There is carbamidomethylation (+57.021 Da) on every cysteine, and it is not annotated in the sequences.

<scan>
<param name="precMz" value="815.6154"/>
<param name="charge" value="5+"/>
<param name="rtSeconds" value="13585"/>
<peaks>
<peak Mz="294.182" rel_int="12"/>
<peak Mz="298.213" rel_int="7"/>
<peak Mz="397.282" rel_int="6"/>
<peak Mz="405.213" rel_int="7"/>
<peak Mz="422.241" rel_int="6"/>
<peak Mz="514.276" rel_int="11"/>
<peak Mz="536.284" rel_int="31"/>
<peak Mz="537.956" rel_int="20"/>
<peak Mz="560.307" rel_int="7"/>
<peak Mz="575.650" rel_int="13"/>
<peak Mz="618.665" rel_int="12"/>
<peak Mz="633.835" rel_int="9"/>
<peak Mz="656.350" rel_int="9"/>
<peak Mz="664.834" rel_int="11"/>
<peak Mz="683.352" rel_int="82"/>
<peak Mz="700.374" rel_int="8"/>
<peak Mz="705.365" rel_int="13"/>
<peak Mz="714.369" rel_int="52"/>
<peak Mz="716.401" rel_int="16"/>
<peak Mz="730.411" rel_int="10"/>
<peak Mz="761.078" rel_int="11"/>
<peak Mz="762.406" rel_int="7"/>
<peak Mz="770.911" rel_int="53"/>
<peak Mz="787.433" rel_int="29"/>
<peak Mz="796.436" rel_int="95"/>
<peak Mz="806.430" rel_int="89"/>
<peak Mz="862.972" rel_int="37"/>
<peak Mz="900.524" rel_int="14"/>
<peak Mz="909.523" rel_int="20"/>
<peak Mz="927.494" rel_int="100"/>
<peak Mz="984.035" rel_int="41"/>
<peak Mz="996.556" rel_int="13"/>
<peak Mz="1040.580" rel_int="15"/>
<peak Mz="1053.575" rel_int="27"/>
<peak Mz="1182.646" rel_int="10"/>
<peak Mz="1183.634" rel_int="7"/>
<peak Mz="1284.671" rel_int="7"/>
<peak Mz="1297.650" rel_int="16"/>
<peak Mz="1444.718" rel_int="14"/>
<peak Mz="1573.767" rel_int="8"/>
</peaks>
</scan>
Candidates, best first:
1) DVGRKPPTFGDASVIALELLNSGYEFDEGSIIFNQFK | 99%
PTMs: none
Calculated mass: 4073.0422 Da
Precursor mass error: -0.4 ppm
Intensity explained: 86%
Cleavages seen: 20 of 36
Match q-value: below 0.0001
Protein: ATP synthase F(1) complex subunit gamma, mitochondrial (Atp5f1c, Q91VR2)
Protein positions: 155-191
Species: Mus musculus
Precursor neutral mass: 4073.041 Da
Order taken from the database: D1-S13, N21-S22, G23-Y24, D27-E28, F36-K37
Identified fragments: 294.182 [y(2)+] | 298.213 [IAL internal] | 397.282 [VIAL internal] | 405.213 [y(3)-NH3+] | 422.241 [y(3)+] | 514.276 [b(15)+++] | 536.284 [y(4)+] | 537.956 [b(16)+++] | 575.650 [b(17)+++] | 618.665 [b(18)+++] | 664.834 [b(13)++] | 683.352 [y(5)+] | 705.365 [b(14)-H2O++] | 714.369 [b(14)++] | 761.078 [b(22)+++] | 770.911 [b(15)++] | 796.436 [y(6)+] | 806.430 [b(16)++] | 862.972 [b(17)++] | 909.523 [y(7)+] | 927.494 [b(18)++] | 984.035 [b(19)++] | 996.556 [y(8)+] | 1040.580 [b(20)++] | 1053.575 [y(9)+] | 1297.650 [y(11)+] | 1444.718 [y(12)+] | 1573.767 [y(13)+]

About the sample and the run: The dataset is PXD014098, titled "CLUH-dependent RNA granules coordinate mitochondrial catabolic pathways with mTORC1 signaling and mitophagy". Sampled organism(s): Mus musculus. Sample conditions: material: primary hepatocytes; genotype: liver-specific Cluh knockout. Digestion of the proteins employed trypsin. Acquisition details: instrument Q Exactive, fragmentation HCD.